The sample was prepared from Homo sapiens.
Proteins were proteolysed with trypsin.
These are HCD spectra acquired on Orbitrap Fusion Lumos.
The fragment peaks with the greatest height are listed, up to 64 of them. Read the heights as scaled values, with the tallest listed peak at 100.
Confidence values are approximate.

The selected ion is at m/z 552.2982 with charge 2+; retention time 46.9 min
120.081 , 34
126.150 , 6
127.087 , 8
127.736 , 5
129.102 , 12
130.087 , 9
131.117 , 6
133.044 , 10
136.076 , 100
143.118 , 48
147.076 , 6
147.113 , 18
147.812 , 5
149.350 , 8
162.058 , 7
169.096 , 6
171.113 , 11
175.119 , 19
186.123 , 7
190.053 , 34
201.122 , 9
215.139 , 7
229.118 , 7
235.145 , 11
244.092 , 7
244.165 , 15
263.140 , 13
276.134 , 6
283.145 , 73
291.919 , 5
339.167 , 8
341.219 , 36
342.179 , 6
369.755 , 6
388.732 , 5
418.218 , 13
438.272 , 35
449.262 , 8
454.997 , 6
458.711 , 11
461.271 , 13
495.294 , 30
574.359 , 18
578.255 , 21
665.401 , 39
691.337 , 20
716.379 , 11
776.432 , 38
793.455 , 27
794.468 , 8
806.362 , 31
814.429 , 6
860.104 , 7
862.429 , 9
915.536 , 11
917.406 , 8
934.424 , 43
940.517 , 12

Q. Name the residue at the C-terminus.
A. Lysine, i.e. K.

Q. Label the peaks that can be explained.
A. y_1 +K at 147.113 | y_2 +P at 244.165 | y_3 +P at 341.219 | y_4 +P at 438.272 | y_5 +G at 495.294 | y_7 +GL at 665.401 | y_8 +Q at 793.455 | y_9 +F at 940.517 | y_1-H2O at 129.102 | y_1-NH3 at 130.087 | y_8-NH3 at 776.432 | a_2 at 283.145 | int GL-CO at 143.118 | int GL at 171.113 | int FQ at 276.134 | F immonium at 120.081 | Y immonium at 136.076

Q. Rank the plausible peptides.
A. YFQGLGPPPK (prob. 99%)

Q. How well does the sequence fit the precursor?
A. Computed m/z 552.2978, giving +0.6 ppm error.

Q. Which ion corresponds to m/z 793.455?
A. Identity of m/z 793.455: y_8 - the last 8 residues (QGLGPPPK), charge 1+.